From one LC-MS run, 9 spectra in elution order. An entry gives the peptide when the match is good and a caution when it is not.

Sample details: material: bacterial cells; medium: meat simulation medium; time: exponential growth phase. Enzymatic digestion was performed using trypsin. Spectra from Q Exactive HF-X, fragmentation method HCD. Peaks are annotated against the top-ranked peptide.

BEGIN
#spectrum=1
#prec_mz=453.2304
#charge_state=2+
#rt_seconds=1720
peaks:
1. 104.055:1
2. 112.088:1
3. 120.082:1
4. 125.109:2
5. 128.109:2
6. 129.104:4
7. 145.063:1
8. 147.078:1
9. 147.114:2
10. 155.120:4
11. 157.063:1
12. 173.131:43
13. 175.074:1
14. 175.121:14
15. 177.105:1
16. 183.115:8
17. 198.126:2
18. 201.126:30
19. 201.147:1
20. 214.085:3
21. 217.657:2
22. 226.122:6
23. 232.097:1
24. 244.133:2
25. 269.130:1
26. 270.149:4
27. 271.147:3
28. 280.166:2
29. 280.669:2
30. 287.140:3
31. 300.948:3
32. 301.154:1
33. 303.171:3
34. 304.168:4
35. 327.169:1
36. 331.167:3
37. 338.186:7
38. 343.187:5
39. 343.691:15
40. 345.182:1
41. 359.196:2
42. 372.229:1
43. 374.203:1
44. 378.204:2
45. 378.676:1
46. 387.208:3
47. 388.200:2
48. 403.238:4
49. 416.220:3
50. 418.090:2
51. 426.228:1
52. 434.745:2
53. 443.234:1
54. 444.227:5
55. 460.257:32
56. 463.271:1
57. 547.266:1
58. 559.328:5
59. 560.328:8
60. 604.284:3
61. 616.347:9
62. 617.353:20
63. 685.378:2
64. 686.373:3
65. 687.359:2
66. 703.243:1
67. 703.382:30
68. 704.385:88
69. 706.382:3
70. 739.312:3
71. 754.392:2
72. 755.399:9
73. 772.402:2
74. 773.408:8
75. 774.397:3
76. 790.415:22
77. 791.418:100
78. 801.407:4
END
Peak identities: 147.114 y1 +K, 416.220 y4 +GPD, 604.284 y6 +GM, 201.126 b2 +LS, 359.196 b4 +TG, 547.266 b6 +MG, 129.104 y1-18, 244.133 y2-18, 183.115 b2-18, 173.131 a2, 444.227 parent-18^2, 104.055 immonium M
Peptide: LSTGMGPDK, very likely
Likely also present: ISSGVGVER (2+), giving 175.121 y1, 304.168 y2, 345.182 b4, 403.238 y3, 460.257 y4, 559.328 y5, 616.347 y6, 703.382 y7, 790.415 y8

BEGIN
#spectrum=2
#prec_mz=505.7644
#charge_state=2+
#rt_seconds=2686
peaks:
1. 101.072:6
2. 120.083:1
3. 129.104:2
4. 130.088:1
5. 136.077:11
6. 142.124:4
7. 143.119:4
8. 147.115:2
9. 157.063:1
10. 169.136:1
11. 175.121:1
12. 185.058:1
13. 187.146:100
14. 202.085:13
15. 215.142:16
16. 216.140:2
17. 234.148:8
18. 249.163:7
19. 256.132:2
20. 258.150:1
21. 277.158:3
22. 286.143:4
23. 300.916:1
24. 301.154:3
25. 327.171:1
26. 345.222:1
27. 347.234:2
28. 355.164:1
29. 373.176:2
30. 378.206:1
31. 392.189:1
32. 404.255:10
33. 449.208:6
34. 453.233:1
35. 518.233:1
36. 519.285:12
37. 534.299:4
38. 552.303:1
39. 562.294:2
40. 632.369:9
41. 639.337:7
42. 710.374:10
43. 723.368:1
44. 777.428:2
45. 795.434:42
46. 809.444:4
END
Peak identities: 175.121 y1 +R, 453.233 y3 +MF, 552.303 y4 +V, 639.337 y5 +S, 710.374 y6 +A, 809.444 y7 +V, 202.085 b2 +SN, 301.154 b3 +V, 185.058 b2-17, 355.164 b4-17, 120.083 immonium F
Peptide: SNVASVMFR, very likely

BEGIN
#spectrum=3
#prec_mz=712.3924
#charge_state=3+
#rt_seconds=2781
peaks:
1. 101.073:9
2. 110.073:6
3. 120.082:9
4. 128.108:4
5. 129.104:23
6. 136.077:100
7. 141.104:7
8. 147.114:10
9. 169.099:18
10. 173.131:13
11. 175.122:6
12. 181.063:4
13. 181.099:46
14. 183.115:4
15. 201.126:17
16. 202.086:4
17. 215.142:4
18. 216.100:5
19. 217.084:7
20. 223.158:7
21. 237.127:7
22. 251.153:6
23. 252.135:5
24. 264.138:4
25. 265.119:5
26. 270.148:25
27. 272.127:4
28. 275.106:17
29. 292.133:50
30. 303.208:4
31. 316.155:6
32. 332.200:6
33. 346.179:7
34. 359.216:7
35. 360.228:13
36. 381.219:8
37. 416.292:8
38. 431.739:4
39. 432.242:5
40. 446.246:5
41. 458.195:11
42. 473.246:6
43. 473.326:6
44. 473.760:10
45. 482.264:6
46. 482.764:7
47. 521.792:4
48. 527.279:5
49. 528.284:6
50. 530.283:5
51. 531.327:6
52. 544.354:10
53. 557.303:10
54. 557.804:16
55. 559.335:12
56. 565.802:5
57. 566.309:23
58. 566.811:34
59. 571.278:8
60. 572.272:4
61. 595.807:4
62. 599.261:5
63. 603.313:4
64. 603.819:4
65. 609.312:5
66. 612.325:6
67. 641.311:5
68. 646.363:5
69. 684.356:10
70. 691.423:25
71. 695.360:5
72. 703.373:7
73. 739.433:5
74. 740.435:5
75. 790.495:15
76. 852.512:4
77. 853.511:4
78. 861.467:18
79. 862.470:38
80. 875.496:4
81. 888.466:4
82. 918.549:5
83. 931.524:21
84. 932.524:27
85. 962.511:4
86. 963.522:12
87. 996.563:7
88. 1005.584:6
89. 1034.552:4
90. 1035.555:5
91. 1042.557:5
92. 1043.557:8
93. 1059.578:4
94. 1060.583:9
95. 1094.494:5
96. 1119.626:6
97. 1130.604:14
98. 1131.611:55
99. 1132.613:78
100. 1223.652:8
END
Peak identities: 147.114 y1 +K, 360.228 y3 +NV, 544.354 y5 +AI, 691.423 y6 +F, 790.495 y7 +V, 918.549 y8 +Q, 1005.584 y9 +S, 1119.626 y10 +N, 359.216 b3 +KMV, 446.246 b4 +S, 559.335 b5 +I, 646.363 b6 +S, 888.466 b8 +NQ, 609.312 b11^2 +QNS, 129.104 y1-18, 101.073 immonium Q, 120.082 immonium F
Peptide: KMVSISNQQNSQVFAINVK, very likely
Likely also present: VTYQGTEIDLGVK (2+), giving 201.126 b2, 303.208 y3, 416.292 y4, 931.524 y9, 1059.578 y10

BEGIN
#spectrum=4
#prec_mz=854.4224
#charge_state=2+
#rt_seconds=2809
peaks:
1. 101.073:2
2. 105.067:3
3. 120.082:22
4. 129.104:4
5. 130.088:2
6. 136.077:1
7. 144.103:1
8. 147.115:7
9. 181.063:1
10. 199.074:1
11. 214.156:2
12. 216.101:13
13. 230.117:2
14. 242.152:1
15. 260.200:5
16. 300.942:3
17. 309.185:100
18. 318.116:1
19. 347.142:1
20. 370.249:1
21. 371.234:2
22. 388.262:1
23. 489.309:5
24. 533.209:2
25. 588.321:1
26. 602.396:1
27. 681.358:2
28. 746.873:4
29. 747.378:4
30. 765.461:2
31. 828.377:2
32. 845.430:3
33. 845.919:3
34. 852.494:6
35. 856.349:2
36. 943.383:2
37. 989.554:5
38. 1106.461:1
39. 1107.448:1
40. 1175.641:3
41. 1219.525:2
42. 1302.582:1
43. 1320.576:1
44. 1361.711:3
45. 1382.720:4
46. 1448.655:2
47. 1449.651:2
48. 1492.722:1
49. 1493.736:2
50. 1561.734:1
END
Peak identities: 147.115 y1 +K, 260.200 y2 +I, 388.262 y3 +Q, 489.309 y4 +T, 602.396 y5 +I, 765.461 y6 +Y, 852.494 y7 +S, 989.554 y8 +H, 1175.641 y9 +W, 588.321 y9^2, 1361.711 y11 +GE, 681.358 y11^2, 1492.722 y12 +M, 746.873 y12^2, 216.101 b2 +SQ, 347.142 b3 +M, 533.209 b5 +GE, 856.349 b7 +WH, 943.383 b8 +S, 1106.461 b9 +Y, 1219.525 b10 +I, 1320.576 b11 +T, 1448.655 b12 +Q, 1561.734 b13 +I, 129.104 y1-18, 130.088 y1-17, 370.249 y3-18, 371.234 y3-17, 199.074 b2-17, 1302.582 b11-18, 845.430 parent-18^2, 845.919 parent-17^2, 318.116 internal MGE, 101.073 immonium Q, 136.077 immonium Y, 747.378 y12^2 13C, 1449.651 b12 13C, 1493.736 y12 13C
Peptide: SQMGEWHSYITQIK, near certain

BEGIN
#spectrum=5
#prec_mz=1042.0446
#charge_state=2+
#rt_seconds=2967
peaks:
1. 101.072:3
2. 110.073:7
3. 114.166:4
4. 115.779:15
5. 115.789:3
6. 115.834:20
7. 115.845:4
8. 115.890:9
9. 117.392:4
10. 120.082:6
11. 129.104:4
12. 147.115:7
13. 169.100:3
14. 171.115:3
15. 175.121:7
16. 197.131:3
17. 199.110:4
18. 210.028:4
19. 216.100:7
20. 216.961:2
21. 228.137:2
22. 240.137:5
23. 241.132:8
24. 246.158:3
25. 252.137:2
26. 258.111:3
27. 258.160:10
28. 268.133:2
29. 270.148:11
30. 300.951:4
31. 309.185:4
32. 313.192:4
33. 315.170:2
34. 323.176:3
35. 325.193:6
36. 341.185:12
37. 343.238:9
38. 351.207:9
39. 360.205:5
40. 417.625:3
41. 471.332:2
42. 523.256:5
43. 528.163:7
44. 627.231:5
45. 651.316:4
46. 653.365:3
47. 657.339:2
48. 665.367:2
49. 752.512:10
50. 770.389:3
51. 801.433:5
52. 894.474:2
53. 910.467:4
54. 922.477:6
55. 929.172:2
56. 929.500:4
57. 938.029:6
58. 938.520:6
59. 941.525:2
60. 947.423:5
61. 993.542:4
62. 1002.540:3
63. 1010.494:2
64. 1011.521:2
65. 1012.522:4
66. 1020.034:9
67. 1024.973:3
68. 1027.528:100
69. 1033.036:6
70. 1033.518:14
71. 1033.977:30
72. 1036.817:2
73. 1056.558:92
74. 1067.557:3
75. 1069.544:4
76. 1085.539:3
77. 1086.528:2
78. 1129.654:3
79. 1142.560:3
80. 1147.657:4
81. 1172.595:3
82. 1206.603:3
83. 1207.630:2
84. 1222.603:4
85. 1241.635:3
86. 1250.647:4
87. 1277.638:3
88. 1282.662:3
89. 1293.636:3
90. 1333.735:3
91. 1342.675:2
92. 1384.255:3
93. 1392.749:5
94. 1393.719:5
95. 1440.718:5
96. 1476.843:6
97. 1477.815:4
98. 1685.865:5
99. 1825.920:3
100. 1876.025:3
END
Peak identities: 175.121 y1 +R, 246.158 y2 +A, 360.205 y3 +N, 801.433 y7, 1027.528 y9 +PE, 1142.560 y10 +D, 1241.635 y11 +V, 1342.675 y12 +T, 1825.920 y16, 258.160 b2 +TR, 941.525 b8, 1056.558 b9 +D, 1282.662 b11 +PE, 1010.494 y9-17, 241.132 b2-17, 910.467 b16-18^2, 1033.036 parent-18^2, 1033.518 parent-17^2, 258.111 internal QE, 313.192 internal AIQ, 101.072 immonium Q
Peptide: TRPSWITVDPEAIQENAR, near certain

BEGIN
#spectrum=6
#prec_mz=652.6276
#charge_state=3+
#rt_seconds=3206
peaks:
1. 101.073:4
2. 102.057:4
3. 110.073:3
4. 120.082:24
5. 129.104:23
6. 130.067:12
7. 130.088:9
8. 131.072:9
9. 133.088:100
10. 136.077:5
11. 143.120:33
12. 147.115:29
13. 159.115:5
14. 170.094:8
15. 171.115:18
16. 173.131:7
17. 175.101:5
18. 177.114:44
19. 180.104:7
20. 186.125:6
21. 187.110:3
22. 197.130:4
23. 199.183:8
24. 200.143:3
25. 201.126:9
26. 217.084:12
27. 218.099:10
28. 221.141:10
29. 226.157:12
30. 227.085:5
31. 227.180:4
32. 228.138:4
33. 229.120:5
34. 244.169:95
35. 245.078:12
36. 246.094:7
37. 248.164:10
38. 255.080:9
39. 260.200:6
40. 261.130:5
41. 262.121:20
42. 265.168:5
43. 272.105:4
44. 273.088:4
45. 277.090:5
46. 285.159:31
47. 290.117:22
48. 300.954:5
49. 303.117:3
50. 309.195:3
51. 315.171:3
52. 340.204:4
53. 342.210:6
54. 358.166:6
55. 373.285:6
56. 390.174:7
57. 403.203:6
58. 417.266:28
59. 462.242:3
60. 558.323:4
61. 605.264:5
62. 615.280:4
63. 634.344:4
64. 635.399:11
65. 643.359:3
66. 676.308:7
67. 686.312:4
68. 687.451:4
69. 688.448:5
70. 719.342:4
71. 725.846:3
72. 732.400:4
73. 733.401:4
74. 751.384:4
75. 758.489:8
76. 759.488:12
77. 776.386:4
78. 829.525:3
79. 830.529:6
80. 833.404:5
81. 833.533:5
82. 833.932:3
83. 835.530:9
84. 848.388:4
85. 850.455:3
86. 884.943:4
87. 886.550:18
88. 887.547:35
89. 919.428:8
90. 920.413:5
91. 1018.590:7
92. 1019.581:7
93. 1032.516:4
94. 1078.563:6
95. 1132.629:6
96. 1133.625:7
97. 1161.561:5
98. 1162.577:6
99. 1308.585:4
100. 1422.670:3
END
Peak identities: 147.115 y1 +K, 248.164 y2 +T, 615.280 y5 +HDD, 686.312 y6 +A, 676.308 y12^2, 725.846 y13^2 +V, 245.078 b2 +DE, 605.264 b5 +FNV, 129.104 y1-18, 130.088 y1-17, 217.084 a2, 102.057 immonium E, 110.073 immonium H, 120.082 immonium F
Peptide: DEFNVAADFNFAHDDTK, very likely

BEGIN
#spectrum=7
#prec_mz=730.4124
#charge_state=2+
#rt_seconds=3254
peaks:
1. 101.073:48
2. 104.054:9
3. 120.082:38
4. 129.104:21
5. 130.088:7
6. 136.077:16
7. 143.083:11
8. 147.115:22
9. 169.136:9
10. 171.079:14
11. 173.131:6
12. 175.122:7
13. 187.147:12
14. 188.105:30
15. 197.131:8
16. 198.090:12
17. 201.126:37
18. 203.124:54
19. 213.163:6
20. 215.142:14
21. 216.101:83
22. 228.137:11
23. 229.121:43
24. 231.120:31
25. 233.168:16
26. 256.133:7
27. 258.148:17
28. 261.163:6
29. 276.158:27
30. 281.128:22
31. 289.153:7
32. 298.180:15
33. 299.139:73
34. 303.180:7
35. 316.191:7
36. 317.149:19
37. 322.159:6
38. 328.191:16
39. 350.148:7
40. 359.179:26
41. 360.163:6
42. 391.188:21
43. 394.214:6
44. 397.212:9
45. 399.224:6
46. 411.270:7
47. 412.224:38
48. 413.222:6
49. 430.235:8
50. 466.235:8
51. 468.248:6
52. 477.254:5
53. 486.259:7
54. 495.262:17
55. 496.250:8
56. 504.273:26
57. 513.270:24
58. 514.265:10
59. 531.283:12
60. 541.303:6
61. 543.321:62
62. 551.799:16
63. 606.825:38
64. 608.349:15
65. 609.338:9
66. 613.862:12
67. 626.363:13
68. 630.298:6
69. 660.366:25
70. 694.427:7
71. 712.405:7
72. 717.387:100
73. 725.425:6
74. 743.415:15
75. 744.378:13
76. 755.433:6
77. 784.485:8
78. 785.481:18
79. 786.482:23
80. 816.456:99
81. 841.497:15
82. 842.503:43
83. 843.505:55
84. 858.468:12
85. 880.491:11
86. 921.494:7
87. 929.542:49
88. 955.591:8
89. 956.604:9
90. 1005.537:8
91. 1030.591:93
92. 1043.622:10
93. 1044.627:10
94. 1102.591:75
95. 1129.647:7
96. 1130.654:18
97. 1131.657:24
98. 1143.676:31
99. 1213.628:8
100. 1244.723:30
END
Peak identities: 147.115 y1 +K, 276.158 y2 +E, 391.188 y3 +D, 504.273 y4 +L, 660.366 y6 +GV, 717.387 y7 +G, 816.456 y8 +V, 929.542 y9 +I, 1030.591 y10 +T, 1143.676 y11 +L, 1244.723 y12 +T, 216.101 b2 +NT, 317.149 b3 +T, 430.235 b4 +L, 531.283 b5 +T, 129.104 y1-18, 130.088 y1-17, 258.148 y2-18, 486.259 y4-18, 613.862 y12-18^2, 198.090 b2-18, 299.139 b3-18, 412.224 b4-18, 513.270 b5-18, 626.363 b6-18, 725.425 b7-18, 188.105 a2, 289.153 a3, 187.147 internal TL-28, 197.131 internal TL-18, 201.126 internal LD-28, 213.163 internal IV, 215.142 internal TL, 229.121 internal LD, 298.180 internal TTL-18, 316.191 internal TTL, 328.191 internal VLD
Peptide: NTTLTIVGGVLDEK, near certain

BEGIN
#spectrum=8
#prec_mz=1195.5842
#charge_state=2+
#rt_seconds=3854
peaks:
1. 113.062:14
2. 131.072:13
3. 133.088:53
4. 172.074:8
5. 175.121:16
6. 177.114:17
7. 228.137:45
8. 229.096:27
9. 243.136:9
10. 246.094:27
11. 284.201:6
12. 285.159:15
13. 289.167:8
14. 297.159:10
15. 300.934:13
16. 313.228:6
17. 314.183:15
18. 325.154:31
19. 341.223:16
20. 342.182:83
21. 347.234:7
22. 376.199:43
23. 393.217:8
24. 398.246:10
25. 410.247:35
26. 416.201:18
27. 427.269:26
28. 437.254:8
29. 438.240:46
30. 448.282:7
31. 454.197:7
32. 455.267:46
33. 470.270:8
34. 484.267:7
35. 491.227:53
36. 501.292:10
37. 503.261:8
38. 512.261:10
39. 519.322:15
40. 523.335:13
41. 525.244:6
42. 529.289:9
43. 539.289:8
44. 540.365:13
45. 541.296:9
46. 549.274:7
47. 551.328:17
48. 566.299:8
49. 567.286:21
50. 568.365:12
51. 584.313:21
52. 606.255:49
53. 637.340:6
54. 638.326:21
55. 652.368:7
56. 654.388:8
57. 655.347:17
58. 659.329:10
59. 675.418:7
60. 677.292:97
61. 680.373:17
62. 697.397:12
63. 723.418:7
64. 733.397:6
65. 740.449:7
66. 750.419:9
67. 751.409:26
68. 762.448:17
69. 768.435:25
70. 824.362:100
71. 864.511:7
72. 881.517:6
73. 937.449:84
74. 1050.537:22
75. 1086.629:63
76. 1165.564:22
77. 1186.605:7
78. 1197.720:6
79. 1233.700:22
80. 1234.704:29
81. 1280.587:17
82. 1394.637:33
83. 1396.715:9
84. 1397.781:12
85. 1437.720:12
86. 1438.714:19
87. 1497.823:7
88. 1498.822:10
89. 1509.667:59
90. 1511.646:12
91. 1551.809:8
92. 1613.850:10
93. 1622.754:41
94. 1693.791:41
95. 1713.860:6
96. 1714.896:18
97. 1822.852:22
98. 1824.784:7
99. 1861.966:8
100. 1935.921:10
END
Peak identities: 175.121 y1 +R, 289.167 y2 +N, 376.199 y3 +S, 491.227 y4 +D, 606.255 y5 +D, 677.292 y6 +A, 824.362 y7 +F, 937.449 y8 +L, 1050.537 y9 +I, 1165.564 y10 +D, 1280.587 y11 +D, 1394.637 y12 +N, 1509.667 y13 +D, 1622.754 y14 +L, 1693.791 y15 +A, 1935.921 y17 +LE, 228.137 b2 +IN, 285.159 b3 +G, 342.182 b4 +G, 455.267 b5 +L, 697.397 b7 +LE, 768.435 b8 +A, 881.517 b9 +L, 325.154 b4-17, 437.254 b5-18, 438.240 b5-17, 551.328 b6-17, 680.373 b7-17, 750.419 b8-18, 751.409 b8-17, 427.269 a5, 172.074 internal NG, 229.096 internal NGG, 243.136 internal LE, 284.201 internal GLL, 341.223 internal GGLL
Peptide: INGGLLEALDNDDILFADDSNR, toss-up / INGGLIEALDNDDILFADDSNR, long shot

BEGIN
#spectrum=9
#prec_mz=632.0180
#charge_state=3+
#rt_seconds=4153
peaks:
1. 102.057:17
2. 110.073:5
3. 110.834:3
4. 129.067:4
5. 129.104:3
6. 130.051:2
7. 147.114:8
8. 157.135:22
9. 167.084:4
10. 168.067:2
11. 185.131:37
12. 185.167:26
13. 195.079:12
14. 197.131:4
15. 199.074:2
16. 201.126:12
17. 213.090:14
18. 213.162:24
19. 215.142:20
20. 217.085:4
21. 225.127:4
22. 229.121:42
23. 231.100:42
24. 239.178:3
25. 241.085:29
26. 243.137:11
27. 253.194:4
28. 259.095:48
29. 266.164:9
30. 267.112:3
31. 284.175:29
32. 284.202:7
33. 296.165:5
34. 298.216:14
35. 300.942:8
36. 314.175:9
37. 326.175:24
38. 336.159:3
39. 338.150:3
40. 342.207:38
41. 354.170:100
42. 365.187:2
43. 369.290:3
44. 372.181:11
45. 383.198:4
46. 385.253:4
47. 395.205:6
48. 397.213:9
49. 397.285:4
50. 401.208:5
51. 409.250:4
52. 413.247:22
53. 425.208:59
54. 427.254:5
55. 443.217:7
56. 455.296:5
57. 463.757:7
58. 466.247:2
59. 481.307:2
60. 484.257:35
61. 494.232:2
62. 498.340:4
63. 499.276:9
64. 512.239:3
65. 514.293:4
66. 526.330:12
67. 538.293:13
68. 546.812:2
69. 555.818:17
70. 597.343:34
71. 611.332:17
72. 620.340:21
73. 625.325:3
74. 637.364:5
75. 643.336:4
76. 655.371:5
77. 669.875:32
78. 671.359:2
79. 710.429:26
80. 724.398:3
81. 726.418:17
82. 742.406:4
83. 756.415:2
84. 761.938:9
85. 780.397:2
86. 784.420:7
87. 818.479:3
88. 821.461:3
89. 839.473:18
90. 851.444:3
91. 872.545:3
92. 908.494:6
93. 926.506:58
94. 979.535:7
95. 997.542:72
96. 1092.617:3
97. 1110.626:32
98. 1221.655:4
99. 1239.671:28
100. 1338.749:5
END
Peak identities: 147.114 y1 +K, 284.175 y2 +H, 484.257 y4 +AE, 597.343 y5 +L, 710.429 y6 +I, 839.473 y7 +E, 926.506 y8 +S, 463.757 y8^2, 997.542 y9 +A, 499.276 y9^2, 1110.626 y10 +I, 555.818 y10^2, 1239.671 y11 +E, 620.340 y11^2, 1338.749 y12 +V, 669.875 y12^2, 726.418 y13^2 +L, 761.938 y14^2 +A, 818.479 y15^2 +L, 259.095 b2 +EE, 372.181 b3 +L, 443.217 b4 +A, 655.371 b6 +LV, 784.420 b7 +E, 129.104 y1-18, 266.164 y2-18, 395.205 y3-18, 466.247 y4-18, 821.461 y7-18, 908.494 y8-18, 979.535 y9-18, 1092.617 y10-18, 546.812 y10-18^2, 1221.655 y11-18, 611.332 y11-18^2, 241.085 b2-18, 354.170 b3-18, 425.208 b4-18, 538.293 b5-18, 637.364 b6-18, 102.057 a1, 231.100 a2, 157.135 internal LA-28, 185.131 internal LA, 185.167 internal LV-28, 199.074 internal SE-18, 201.126 internal VE-28, 213.162 internal LV, 215.142 internal EL-28, 217.085 internal SE, 225.127 internal EL-18, 229.121 internal VE, 243.137 internal EL, 267.112 internal EH, 284.202 internal ALV, 296.165 internal ELA-18, 298.216 internal LAL, 314.175 internal ELA, 338.150 internal AEH, 342.207 internal LVE, 397.285 internal LALV, 401.208 internal EIAS, 413.247 internal ALVE, 110.073 immonium H
Peptide: EELALVEIASEILAEHK, near certain